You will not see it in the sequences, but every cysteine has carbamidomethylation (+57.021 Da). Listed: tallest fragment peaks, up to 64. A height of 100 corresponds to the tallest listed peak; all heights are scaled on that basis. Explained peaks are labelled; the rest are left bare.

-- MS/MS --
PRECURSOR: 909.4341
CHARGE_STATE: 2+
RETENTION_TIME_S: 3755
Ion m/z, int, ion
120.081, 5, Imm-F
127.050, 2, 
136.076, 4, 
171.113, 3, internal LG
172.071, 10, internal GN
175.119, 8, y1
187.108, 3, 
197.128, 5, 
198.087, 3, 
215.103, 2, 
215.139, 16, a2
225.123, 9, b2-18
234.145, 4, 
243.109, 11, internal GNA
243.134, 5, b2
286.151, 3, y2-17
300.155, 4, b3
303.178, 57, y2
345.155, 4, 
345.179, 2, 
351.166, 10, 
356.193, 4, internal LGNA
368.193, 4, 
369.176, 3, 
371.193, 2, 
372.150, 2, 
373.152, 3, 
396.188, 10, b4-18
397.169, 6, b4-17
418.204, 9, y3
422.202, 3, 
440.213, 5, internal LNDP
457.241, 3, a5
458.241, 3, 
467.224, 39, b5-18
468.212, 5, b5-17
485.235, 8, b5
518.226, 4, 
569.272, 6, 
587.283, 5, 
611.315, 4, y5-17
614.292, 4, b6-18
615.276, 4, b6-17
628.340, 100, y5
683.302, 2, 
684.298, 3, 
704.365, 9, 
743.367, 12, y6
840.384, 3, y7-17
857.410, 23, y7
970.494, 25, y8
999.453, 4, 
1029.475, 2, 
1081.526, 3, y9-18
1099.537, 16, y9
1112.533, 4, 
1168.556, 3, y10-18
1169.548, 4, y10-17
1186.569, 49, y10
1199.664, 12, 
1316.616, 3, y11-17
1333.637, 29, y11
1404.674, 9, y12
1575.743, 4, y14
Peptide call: ELGNAFSELNDPIDQR [99%]
Mods: none
Chemical formula: C77H120N22O29
Monoisotopic mass: 1816.8592 Da
Intensity explained: 82%
Cleavages seen: 13 of 15
Precursor neutral mass: 1816.854 Da
Order not shown by the fragments: E1-L2, P12-I13

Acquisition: The protease used was trypsin. These are HCD spectra acquired on Orbitrap Exploris 480.